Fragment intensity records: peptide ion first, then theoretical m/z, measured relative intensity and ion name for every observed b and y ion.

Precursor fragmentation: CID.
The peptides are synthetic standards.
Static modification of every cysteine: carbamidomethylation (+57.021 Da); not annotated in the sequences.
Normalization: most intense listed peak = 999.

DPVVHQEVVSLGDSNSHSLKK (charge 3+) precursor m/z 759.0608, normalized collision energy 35
275.208	44	y2
306.695	7	y5++
312.155	114	b3
350.211	42	y6++
388.292	115	y3
403.196	95	b7++
407.233	42	y7++
411.224	180	b4
450.749	235	y8++
475.324	97	y4
502.264	213	b9++
508.262	53	y9++
536.773	197	y10++
548.283	259	b5
593.315	196	y11++
602.322	130	b11++
612.383	275	y5
630.833	265	b12++
636.831	243	y12++
676.341	326	b6
686.365	399	y13++
688.346	696	b13++
699.415	304	y6
731.862	999	b14++
805.384	150	b7
813.458	176	y7
832.400	112	b16++
864.450	499	y16++
900.490	263	y8
900.929	263	b17++
904.452	331	b8
944.445	496	b18++
982.513	917	y18++
1003.521	213	b9
1015.517	250	y9
1032.048	152	y19++
1072.538	500	y10
1080.574	30	y20++
1090.553	156	b10
1185.622	81	y11
1203.637	9	b11
1260.658	60	b12
1272.654	107	y12
1371.723	87	y13
1375.685	68	b13
1470.791	9	y14
1576.760	7	b15
1599.834	13	y15

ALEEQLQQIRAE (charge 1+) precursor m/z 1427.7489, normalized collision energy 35
443.214	12	b4
488.283	28	y4
571.272	39	b5
616.341	38	y5
684.356	91	b6
744.400	49	y6
812.415	70	b7
857.484	93	y7
940.473	106	b8
985.543	699	y8
1053.557	99	b9
1114.585	999	y9
1209.659	745	b10
1243.628	93	y10
1280.696	360	b11
1356.712	43	y11

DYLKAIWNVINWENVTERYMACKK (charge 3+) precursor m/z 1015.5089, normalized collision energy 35
296.160	1	b5++
319.162	3	y5++
392.182	33	b3
435.238	16	y3
478.744	11	y7++
506.276	24	y4
520.277	20	b4
543.265	2	y8++
552.298	2	b9++
591.314	83	b5
593.789	9	y9++
637.316	6	y5
643.323	6	y10++
700.345	43	y11++
704.398	81	b6
758.901	5	b12++
764.866	18	y12++
800.379	11	y6
823.422	5	b13++
857.906	32	y13++
880.444	17	b14++
890.477	39	b7
914.927	106	y14++
929.978	14	b15++
956.480	33	y7
971.469	195	y15++
980.502	12	b16++
1004.520	28	b8
1021.003	11	y16++
1078.025	258	y17++
1085.523	17	y8
1103.588	20	b9
1123.074	10	b18++
1171.064	891	y18++
1186.571	28	y9
1204.605	14	b19++
1216.672	16	b10
1227.606	620	y19++
1263.125	999	y20++
1270.126	22	b20++
1285.639	10	y10
1305.644	24	b21++
1327.172	218	y21++
1330.715	13	b11
1383.715	52	y22++
1385.659	22	b22++
1399.682	27	y11
1449.707	121	b23++
1516.795	3	b12
1528.725	15	y12
1645.837	6	b13
1714.804	7	y13
1759.880	1	b14
1828.847	8	y14
1858.949	2	b15
1941.931	3	y15
1959.996	1	b16

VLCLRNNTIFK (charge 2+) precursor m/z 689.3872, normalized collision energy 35
213.160	10	b2
294.181	335	y2
368.703	2	y6++
373.190	50	b3
407.265	73	y3
435.734	11	b7++
446.754	8	y7++
486.258	76	b8++
486.274	76	b4
503.296	51	y8++
508.313	43	y4
542.800	91	b9++
583.311	201	y9++
616.334	44	b10++
622.356	31	y5
639.853	178	y10++
642.376	97	b5
736.399	65	y6
756.419	37	b6
870.461	61	b7
892.500	52	y7
971.509	264	b8
1005.584	90	y8
1084.593	999	b9
1165.615	101	y9
1231.662	413	b10
1278.699	7	y10

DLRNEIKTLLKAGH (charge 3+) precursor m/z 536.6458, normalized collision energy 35
156.077	28	y1
213.098	29	y2
263.161	2	y5++
284.135	54	y3
314.656	12	b5++
319.703	19	y6++
370.227	144	y7++
371.198	21	b6++
385.219	13	b3
412.230	132	y4
434.274	79	y8++
435.246	47	b7++
485.769	203	b8++
490.816	999	y9++
525.314	346	y5
555.338	3	y10++
598.854	28	b10++
612.359	24	y11++
628.305	407	b5
638.398	190	y6
662.901	120	b11++
690.410	24	y12++
698.420	60	b12++
726.930	236	b13++
739.446	361	y7
741.389	456	b6
746.952	2	y13++
867.541	45	y8
869.484	286	b7
970.532	2	b8
1083.616	5	b9
1196.700	2	b10
1324.795	1	b11

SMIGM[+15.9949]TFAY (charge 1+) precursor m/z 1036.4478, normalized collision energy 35
332.164	5	b3
389.185	22	b4
400.187	10	y3
501.234	60	y4
536.221	113	b5
637.268	270	b6
648.270	61	y5
705.291	263	y6
784.337	420	b7
818.375	548	y7
855.374	999	b8
949.416	11	y8

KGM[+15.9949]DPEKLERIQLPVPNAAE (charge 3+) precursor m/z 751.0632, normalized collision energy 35
219.098	6	y2
273.123	1	b5++
290.135	6	y3
333.159	2	b3
404.178	3	y4
448.186	46	b4
458.234	9	b8++
501.230	194	y5
522.755	5	b9++
545.239	7	b5
600.299	16	y6
604.343	51	y11++
657.348	34	b11++
668.865	78	y12++
674.281	17	b6
697.352	76	y7
721.377	65	b12++
725.407	22	y13++
777.919	206	b13++
789.454	4	y14++
802.376	9	b7
810.436	23	y8
826.445	16	b14++
853.975	10	y15++
875.980	999	b15++
902.502	79	y16++
915.460	16	b8
924.506	23	b16++
938.494	8	y9
981.527	97	b17++
1017.046	210	b18++
1033.533	5	y18++
1044.503	27	b9
1051.578	33	y10
1052.565	204	b19++
1062.044	215	y19++
1200.604	4	b10
1207.679	5	y11
1336.722	1	y12
1441.747	1	b12
1449.806	1	y13
1554.831	1	b13
1750.952	1	b15

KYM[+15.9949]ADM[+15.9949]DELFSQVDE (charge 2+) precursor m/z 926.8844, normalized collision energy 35
263.087	9	y2
292.166	5	b2
362.156	82	y3
439.201	21	b3
444.167	5	b7++
490.214	62	y4
510.238	34	b4
565.231	11	b9++
577.246	296	y5
625.265	63	b5
638.765	96	b10++
682.281	73	b11++
724.315	225	y6
746.310	325	b12++
772.300	48	b6
795.844	999	b13++
837.399	141	y7
853.358	419	b14++
887.327	81	b7
966.441	33	y8
1016.370	210	b8
1081.468	40	y9
1129.454	454	b9
1228.504	35	y10
1276.522	699	b10
1343.531	25	y11
1363.554	171	b11
1414.568	21	y12
1491.613	176	b12
1561.603	11	y13
1590.682	32	b13
1724.667	1	y14

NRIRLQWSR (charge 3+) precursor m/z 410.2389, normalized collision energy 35
136.079	4	b2++
175.119	183	y1
224.619	25	y3++
262.151	277	y2
270.672	428	b4++
271.151	428	b2
327.214	60	b5++
345.190	32	y5++
391.243	186	b6++
423.241	201	y6++
448.230	594	y3
479.783	999	y7++
484.283	209	b7++
527.799	677	b8++
540.336	45	b4
557.833	39	y8++
576.289	176	y4
653.421	38	b5
689.373	131	y5
781.479	2	b6
845.474	1	y6
958.558	1	y7
967.558	1	b7